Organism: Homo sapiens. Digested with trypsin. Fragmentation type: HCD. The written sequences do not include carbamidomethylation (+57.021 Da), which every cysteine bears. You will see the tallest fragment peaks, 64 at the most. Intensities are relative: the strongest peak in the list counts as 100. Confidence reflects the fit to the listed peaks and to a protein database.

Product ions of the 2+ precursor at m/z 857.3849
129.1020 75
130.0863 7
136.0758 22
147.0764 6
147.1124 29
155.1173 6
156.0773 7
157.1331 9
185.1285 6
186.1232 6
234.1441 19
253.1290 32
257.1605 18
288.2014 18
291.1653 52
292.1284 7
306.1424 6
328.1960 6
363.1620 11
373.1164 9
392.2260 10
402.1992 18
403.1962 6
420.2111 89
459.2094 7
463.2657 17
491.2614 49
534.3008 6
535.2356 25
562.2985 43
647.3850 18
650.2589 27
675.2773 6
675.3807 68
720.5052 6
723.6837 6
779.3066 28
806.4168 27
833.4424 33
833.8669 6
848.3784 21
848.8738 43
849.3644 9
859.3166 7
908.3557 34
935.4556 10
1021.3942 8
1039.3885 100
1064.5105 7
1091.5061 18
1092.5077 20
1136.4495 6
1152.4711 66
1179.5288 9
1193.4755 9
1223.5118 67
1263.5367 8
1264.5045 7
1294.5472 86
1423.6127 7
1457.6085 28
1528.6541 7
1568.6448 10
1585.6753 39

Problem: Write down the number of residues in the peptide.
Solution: 16 residues in total.

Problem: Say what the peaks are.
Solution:
* 147.11 = y1
* 234.14 = y2
* 291.17 = y3
* 420.21 = y4
* 535.24 = y5
* 650.26 = y6
* 779.31 = y7
* 908.36 = y8
* 1039.39 = y9
* 1152.47 = y10
* 1223.51 = y11
* 1457.61 = y13
* 1528.65 = y14
* 1585.68 = y15
* 186.12 = b2
* 257.16 = b3
* 491.26 = b5
* 562.30 = b6
* 675.38 = b7
* 806.42 = b8
* 935.46 = b9
* 1064.51 = b10
* 1179.53 = b11
* 1294.55 = b12
* 1423.61 = b13
* 129.10 = y1-H2O
* 130.09 = y1-NH3
* 402.20 = y4-H2O
* 1021.39 = y9-H2O
* 1568.64 = y15-NH3
* 403.20 = b4-NH3
* 463.27 = a5
* 534.30 = a6
* 647.39 = a7
* 848.38 = precursor-H2O 2+
* 848.87 = precursor-NH3 2+
* 157.13 = AI-CO internal
* 185.13 = AI internal
* 292.13 = GAY internal
* 306.14 = AYA internal
* 136.08 = imm(Y)

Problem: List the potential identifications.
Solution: KGAYAAIMEEDDEGSK (0.99)

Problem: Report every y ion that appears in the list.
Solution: y1, y2, y3, y4, y5, y6, y7, y8, y9, y10, y11, y13, y14 and y15.

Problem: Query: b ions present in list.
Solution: b2, b3, b5, b6, b7, b8, b9, b10, b11, b12 and b13.

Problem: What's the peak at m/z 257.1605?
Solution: m/z 257.1605: b3, the first 3 residues (KGA), charge 1+.

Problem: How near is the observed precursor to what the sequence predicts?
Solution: Referenced to the computed m/z of 857.3854, the error is -0.6 ppm.